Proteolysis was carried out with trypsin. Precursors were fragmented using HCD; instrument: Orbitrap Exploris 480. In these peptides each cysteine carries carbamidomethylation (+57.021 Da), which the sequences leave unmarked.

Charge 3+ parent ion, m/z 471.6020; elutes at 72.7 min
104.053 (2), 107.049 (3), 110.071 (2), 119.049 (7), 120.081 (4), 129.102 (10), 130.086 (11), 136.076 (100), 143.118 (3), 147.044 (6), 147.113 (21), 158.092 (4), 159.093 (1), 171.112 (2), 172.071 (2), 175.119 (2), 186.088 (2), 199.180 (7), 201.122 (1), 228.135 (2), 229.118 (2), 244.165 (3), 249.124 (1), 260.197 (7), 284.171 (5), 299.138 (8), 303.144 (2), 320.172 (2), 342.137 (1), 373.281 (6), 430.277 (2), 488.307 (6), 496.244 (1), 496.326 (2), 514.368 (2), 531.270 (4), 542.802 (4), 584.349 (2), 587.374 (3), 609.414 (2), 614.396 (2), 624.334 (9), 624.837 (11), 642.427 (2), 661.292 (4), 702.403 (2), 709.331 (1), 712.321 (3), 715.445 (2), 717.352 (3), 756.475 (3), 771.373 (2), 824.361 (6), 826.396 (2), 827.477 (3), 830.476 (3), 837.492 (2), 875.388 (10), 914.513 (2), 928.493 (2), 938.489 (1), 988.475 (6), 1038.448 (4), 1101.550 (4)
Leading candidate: ILGNTSSMLLVHK
Certainty: confident, 99%
Not ruled out: none close
Modifications: none; Elemental formula: C62H109N17O18S; Monoisotopic mass: 1411.7857 Da; Error: -1.1 ppm; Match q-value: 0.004; Measured neutral mass: 1411.784 Da; Order not fixed by the main ion series: I1-T5, S7-M8, L10-V11
Identified fragments: 147.113: y1, 624.837: b12-H2O²⁺, 130.086: y1-NH3, 129.102: y1-H2O, 199.180: a2, 284.171: y2, 827.477: y7, 914.513: y8, 609.414: y5, 496.326: y4, 104.053: imm(M), 110.071: imm(H)
Probably mixed in: YYRPEDVDLLK (3+, m/z 470.91): 260.197: y2, 373.281: y3, 488.307: y4, 587.374: y5, 702.403: y6, 709.331: b5, 824.361: b6, 928.493: y8, 1038.448: b8